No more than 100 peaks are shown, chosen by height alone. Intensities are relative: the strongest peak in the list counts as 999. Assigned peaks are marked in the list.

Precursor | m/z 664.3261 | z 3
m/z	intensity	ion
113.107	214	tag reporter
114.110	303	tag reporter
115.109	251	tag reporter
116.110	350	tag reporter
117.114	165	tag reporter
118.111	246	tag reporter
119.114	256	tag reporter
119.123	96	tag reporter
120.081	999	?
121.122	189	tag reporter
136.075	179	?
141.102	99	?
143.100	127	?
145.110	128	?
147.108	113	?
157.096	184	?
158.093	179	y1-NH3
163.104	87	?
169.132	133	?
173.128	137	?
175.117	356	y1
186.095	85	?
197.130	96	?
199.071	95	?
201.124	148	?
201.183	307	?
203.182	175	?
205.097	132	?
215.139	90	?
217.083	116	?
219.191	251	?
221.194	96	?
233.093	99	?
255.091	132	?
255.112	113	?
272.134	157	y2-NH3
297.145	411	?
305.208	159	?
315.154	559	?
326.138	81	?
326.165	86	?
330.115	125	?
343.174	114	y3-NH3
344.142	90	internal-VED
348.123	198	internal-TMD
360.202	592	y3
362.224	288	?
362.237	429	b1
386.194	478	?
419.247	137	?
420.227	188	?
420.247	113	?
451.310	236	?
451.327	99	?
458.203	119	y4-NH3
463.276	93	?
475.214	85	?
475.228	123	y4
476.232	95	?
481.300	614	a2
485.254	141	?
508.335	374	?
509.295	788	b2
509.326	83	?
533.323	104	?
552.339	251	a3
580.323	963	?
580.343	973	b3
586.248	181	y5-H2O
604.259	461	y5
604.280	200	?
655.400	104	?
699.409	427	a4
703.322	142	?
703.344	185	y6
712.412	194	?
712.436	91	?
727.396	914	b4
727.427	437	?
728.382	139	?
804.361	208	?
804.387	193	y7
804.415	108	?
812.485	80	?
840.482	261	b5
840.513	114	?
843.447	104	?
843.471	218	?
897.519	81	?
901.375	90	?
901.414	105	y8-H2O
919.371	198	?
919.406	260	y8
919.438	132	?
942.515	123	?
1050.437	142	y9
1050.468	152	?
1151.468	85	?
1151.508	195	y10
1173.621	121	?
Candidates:
1. [+304.2054]-GFAFITMDTVEDANR	high
Elemental formula: C80[13C]7H135N22[15N]O28S
Cleavages seen: 13 of 14
Organism: Arachis hypogaea
Measured neutral mass: 1989.956 Da

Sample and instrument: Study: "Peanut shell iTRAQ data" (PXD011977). organism=Arachis hypogaea. The sample: run type: fraction series; material: shell; extract: high-pH reversed-phase peptide fraction; itraq channels: mixed treatment conditions. The proteins underwent trypsin digestion. Measured on TripleTOF 5600.